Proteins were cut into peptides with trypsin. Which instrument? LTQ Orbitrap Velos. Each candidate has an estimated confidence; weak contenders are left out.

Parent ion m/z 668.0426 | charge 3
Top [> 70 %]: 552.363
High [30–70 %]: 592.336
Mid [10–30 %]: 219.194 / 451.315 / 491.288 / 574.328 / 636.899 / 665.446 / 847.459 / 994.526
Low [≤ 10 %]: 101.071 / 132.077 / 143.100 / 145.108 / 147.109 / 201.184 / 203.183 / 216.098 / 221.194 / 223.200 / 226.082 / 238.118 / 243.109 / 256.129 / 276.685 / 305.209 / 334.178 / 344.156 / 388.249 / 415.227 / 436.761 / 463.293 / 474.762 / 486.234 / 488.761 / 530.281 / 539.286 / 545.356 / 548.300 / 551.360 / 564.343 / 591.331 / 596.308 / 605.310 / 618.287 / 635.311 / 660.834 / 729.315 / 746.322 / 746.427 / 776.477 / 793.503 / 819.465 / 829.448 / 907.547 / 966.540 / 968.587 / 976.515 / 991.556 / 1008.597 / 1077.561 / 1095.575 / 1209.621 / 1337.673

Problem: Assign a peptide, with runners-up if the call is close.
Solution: {"(+304.21)-WTPGTFTNQITK(+304.21)": "secure, 99%"}

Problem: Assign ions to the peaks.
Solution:
mz,ion
101.07,imm. Q
216.10,TN internal
238.12,TPG-H2O internal
243.11,NQ internal
256.13,TPG internal
276.69,y2^2
305.21,whole tag
344.16,TNQ internal
388.25,y4-H2O^2
451.32,y1
463.29,a1
491.29,b1
552.36,y2
564.34,a2
574.33,b2-H2O
592.34,b2
618.29,PGTFTN internal
665.45,y3
776.48,y4-NH3
793.50,y4
819.47,a5
829.45,b5-H2O
847.46,b5
907.55,y5
976.52,b6-H2O
991.56,y6-NH3
994.53,b6
1008.60,y6
1077.56,b7-H2O
1095.58,b7
1209.62,b8
1337.67,b9